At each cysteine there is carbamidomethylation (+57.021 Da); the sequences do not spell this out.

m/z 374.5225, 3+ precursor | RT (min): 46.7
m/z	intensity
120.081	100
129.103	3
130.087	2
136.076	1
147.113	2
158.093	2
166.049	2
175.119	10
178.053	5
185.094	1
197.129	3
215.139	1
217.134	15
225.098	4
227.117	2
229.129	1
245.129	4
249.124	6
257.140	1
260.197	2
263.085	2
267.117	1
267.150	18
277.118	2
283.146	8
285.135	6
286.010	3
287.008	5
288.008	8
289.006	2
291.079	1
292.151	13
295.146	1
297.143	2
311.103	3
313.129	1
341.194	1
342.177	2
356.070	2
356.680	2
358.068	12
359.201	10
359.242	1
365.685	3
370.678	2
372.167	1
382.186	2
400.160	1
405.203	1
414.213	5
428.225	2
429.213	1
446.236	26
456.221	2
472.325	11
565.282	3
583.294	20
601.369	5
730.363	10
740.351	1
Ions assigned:
* 175.119 = y1
* 359.201 = y3
* 446.236 = y4
* 583.294 = y5
* 292.151 = y5^2
* 730.363 = y6
* 365.685 = y6^2
* 414.213 = y7^2
* 295.146 = b2
* 382.186 = b6^2
* 158.093 = y1-NH3
* 341.194 = y3-H2O
* 342.177 = y3-NH3
* 428.225 = y4-H2O
* 429.213 = y4-NH3
* 565.282 = y5-H2O
* 283.146 = y5-H2O^2
* 356.680 = y6-H2O^2
* 405.203 = y7-H2O^2
* 267.150 = a2
* 185.094 = internal SP
* 217.134 = internal FP-CO
* 225.098 = internal HS
* 245.129 = internal FP
* 257.140 = internal FH-CO
* 285.135 = internal FH
* 372.167 = internal FHS
* 120.081 = imm F
Top candidate: FFPFHSPSR
Confidence: very high
Error: +0.2 ppm | Matched intensity: 74% | Cleavages seen: 6 of 8 | Protein match: Alpha-crystallin B chain (CRYAB, P02511) | Location: 14-22 | Organism: Homo sapiens | Cleavage: one end was not made by the enzyme | Residues the ladder does not order: P7-S8

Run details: The origin of the sample is Homo sapiens. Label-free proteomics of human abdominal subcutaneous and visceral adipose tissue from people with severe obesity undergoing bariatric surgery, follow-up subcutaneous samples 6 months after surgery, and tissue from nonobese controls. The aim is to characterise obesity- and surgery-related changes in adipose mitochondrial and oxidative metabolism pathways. Sample conditions: material: subcutaneous abdominal adipose tissue; clinical group: morbid obesity; time: baseline (at surgery). The protease here was trypsin. Fragmentation was carried out by HCD, with Q Exactive HF as the instrument.